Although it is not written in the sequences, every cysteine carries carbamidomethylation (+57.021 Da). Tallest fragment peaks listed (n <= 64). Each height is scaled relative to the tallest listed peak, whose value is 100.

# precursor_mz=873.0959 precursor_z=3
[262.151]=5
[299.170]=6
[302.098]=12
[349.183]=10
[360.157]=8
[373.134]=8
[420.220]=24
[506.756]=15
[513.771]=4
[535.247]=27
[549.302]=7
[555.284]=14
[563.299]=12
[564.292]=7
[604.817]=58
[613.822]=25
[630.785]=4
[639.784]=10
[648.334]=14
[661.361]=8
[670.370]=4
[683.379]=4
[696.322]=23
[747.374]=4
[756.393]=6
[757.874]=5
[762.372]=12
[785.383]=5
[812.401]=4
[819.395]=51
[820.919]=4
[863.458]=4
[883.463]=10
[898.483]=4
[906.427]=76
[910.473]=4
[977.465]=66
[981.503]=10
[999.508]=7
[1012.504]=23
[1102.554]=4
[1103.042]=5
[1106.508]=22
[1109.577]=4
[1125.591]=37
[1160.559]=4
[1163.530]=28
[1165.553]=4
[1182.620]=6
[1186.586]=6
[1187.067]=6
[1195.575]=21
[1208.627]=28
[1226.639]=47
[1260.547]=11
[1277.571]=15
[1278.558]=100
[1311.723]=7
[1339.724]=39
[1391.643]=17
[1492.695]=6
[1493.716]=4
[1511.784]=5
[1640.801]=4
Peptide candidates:
- VQADIRAEELTIN(+0.98)GEASGNIDASSR (very strong)
Mods: deamidation on N13
Backbone bonds with an ion: 20 of 24
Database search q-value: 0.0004
Neutral mass: 2616.266 Da
Peak identities: y2 262.15 | b3 299.17 | int N(+0.98)GE 302.10 | y3 349.18 | int N(+0.98)GEA 373.13 | y4 420.22 | b9^2 506.76 | y5 535.25 | b10^2 563.30 | b11-H2O^2 604.82 | b11^2 613.82 | y13^2 639.78 | y6 648.33 | b12-H2O^2 661.36 | b12^2 670.37 | b6 683.38 | y14^2 696.32 | b14^2 756.39 | y7 762.37 | b15-NH3^2 812.40 | y8 819.40 | b15^2 820.92 | b8 883.46 | y9 906.43 | y10 977.47 | b9 1012.50 | y21^2 1102.55 | y11 1106.51 | b10 1125.59 | y12 1163.53 | y23-NH3^2 1187.07 | y23^2 1195.58 | b11-H2O 1208.63 | b11 1226.64 | y13-H2O 1260.55 | y13 1278.56 | a12 1311.72 | b12 1339.72 | y14 1391.64 | y15 1492.70 | b14 1511.78 | b15 1640.80

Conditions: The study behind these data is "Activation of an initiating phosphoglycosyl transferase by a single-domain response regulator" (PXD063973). Species sampled: Myxococcus xanthus DK 1622. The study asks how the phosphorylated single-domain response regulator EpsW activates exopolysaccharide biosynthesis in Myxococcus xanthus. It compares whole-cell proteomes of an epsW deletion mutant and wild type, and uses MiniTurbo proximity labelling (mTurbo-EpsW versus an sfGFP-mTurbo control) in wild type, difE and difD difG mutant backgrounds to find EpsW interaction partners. Experimental condition: strain: DK1622 background; material: cells. The sample was digested using trypsin. Instrument used: Orbitrap Exploris 480. Fragmentation used: HCD.